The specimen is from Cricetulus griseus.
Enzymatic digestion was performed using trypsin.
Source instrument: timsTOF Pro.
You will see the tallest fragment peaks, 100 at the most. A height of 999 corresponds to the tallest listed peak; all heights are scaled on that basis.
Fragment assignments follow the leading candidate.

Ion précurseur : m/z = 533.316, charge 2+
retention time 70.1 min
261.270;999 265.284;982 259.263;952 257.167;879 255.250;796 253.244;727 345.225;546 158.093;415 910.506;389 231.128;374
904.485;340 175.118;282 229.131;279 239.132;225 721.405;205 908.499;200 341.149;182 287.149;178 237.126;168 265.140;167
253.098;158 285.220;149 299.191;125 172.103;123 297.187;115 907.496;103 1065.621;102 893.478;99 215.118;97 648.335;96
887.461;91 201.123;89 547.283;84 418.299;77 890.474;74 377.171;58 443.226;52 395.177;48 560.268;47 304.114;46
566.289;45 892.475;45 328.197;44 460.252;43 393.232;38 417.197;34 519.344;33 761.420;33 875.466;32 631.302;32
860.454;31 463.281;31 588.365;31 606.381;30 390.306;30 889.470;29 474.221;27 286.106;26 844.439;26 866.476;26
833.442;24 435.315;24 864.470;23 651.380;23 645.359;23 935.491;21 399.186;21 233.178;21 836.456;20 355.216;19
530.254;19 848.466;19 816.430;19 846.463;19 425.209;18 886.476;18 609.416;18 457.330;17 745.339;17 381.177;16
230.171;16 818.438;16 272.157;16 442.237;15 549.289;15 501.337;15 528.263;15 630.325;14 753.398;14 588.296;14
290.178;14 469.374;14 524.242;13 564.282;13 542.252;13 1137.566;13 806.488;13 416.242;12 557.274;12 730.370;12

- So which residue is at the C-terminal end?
  Arginine [R].

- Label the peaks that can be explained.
  175.118 (y1 +R), 345.225 (y3 +LG), 460.252 (y4 +D), 547.283 (y5 +S), 648.335 (y6 +T), 418.299 (b1 +[TMTpro]-L), 519.344 (b2 +T), 606.381 (b3 +S), 721.405 (b4 +D), 158.093 (y1-NH3), 215.118 (y2-NH3), 328.197 (y3-NH3), 442.237 (y4-H2O), 443.226 (y4-NH3), 530.254 (y5-NH3), 265.140 (y5-H2O++), 630.325 (y6-H2O), 631.302 (y6-NH3), 501.337 (b2-H2O), 588.365 (b3-H2O), 390.306 (a1), 1065.621 (prec)

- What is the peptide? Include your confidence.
  [TMTpro]-LTSDLGR
Confidence: 98%
Also possible: n/a

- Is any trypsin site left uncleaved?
  There are none.